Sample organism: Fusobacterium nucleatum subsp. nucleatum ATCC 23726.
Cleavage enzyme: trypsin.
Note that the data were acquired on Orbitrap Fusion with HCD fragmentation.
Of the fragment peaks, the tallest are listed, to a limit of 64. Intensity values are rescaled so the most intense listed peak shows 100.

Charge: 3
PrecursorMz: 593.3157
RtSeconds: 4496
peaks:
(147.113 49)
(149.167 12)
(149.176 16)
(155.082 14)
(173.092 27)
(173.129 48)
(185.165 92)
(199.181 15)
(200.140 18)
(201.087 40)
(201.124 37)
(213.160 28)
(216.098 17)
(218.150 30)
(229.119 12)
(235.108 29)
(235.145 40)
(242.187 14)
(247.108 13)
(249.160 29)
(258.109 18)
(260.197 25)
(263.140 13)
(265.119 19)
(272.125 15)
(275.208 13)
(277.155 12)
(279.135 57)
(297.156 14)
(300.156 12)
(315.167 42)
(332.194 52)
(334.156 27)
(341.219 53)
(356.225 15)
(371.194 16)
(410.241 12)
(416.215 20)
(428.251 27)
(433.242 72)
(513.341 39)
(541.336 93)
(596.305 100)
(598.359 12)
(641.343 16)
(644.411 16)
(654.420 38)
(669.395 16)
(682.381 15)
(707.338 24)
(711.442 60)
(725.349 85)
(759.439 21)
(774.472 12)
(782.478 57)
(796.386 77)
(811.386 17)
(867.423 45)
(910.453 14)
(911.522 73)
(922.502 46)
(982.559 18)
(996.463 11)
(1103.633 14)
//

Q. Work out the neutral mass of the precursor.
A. 1776.925 Da = 3 × (m/z − 1.00728).

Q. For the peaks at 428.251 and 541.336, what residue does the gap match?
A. Difference 113.085, in line with leucine or isoleucine (L/I) (residue mass 113.084).

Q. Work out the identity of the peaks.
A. [(147.113, "y1"), (173.092, "internal-AE-CO"), (200.140, "b2"), (201.087, "internal-AE"), (201.124, "y2-NH3"), (216.098, "internal-TN"), (218.150, "y2"), (229.119, "internal-DL"), (247.108, "internal-YT-H2O"), (258.109, "internal-GAE"), (265.119, "internal-YT"), (272.125, "internal-AEA"), (297.156, "b3-H2O"), (300.156, "internal-ADL"), (315.167, "b3"), (332.194, "y3"), (356.225, "b7²⁺"), (371.194, "internal-IGAE"), (410.241, "b4-H2O"), (416.215, "y4-NH3"), (428.251, "b4"), (433.242, "y4"), (513.341, "a5"), (541.336, "b5"), (596.305, "y5"), (654.420, "b6"), (707.338, "y6-H2O"), (711.442, "b7"), (725.349, "y6"), (782.478, "b8"), (796.386, "y7"), (867.423, "y8"), (911.522, "b9"), (982.559, "b10"), (996.463, "y9")]

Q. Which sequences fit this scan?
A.
1) KADLIIGAEAAEYTNAK (almost certain, 99%)

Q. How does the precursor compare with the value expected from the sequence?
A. Calculated m/z 593.3159 implies an error of -0.3 ppm.

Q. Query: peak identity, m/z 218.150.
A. m/z 218.150 corresponds to y2, i.e. the last 2 residues (AK), charge 1+.

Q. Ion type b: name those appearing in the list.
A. b2, b3, b4, b5, b6, b7, b8, b9 and b10.